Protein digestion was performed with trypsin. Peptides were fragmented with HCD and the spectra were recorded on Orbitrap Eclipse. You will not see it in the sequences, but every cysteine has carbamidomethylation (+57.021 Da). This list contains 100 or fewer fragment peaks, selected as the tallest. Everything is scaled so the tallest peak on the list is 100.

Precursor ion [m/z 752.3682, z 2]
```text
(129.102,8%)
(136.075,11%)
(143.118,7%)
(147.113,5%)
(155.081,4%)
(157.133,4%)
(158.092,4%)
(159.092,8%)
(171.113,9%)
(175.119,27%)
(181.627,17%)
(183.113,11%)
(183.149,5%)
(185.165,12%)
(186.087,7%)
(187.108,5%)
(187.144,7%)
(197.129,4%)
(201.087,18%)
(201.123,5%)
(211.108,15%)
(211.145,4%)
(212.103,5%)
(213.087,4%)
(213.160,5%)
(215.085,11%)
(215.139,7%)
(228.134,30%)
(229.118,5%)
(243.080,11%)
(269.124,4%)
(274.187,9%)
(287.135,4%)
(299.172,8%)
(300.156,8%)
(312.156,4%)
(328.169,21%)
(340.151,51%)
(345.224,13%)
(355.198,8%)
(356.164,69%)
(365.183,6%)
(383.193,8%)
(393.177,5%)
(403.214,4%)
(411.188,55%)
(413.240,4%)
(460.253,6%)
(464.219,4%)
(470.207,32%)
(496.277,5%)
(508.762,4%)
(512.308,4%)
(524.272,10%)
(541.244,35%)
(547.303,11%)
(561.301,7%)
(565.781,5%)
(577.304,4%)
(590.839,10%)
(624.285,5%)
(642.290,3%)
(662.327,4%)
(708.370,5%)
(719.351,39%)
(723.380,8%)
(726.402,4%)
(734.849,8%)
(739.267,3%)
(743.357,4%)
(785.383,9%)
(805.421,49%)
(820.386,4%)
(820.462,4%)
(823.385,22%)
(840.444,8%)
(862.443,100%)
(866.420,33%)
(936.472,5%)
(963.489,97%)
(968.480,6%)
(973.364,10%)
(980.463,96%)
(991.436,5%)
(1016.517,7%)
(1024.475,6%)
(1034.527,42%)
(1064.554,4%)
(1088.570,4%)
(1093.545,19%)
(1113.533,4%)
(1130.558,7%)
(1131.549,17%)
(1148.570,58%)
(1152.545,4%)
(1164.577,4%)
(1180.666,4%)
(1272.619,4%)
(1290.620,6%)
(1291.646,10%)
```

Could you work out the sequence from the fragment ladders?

A precursor at m/z 752.3682 with charge 2+ means a neutral mass of 1502.722 Da.

The y series is read from the C-terminus and starts from water plus a proton (19.018):
y1 175.119: +156.101 = R
y2 274.187: +99.068 = V
y4 547.303: +273.116 = a gap that may be C(+57.02) + L/I, or S + W (this step gives no order)
y5 662.327: +115.024 = D
y6 719.351: +57.024 = G
y7 866.420: +147.069 = F
y8 980.463: +114.043 = N
y9 1093.545: +113.082 = L/I
y10 1164.577: +71.032 = A
Going from the last y ion to the whole peptide (MH+): 339.15 = a stretch of undetermined residues

We read the b series from the N-terminus, starting from a proton (1.007):
b? 211.108: +210.101 = a stretch of undetermined residues
b? 340.151: +129.043 = E
b? 411.188: +71.037 = A
b? 524.272: +113.084 = L/I
b? 785.383: +261.111 = a gap that may be F + N (this step gives no order)

Sequence with mass gaps: {210.101}EALNFGD{273.116}VR. Mass does not tell L from I, so L stands for either.

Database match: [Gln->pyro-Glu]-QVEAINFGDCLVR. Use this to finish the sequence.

210.101 = [Gln->pyro-Glu]-QV (calculated 210.100)
273.116 = C[Carbamidomethyl]L (calculated 273.115)
Peptide mass: 1502.719 Da (calculated).

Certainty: confident
Ion assignments:
mz,ion
980.463,y8+
411.188,b4+
340.151,b3+
719.351,y6+
866.420,y7+
175.119,y1+
1093.545,y9+
211.108,b2+
183.113,a2+
547.303,y4+
524.272,b5+
785.383,b7+
274.187,y2+
383.193,a4+
299.172,AIN internal
393.177,b4-H2O+
496.277,a5+
312.156,a3+
1164.577,y10+
743.357,p-H2O++
662.327,y5+
158.092,y1-NH3+
Probably co-isolated: AVEIVAQEMMTDLPSTFEDK/3 at m/z 752.03, with y1+ 147.113, b2+ 171.113, b3+ 300.156, b4+ 413.240, b5+ 512.308, y7+ 823.385, b8+ 840.444, y8+ 936.472, y10+ 1152.545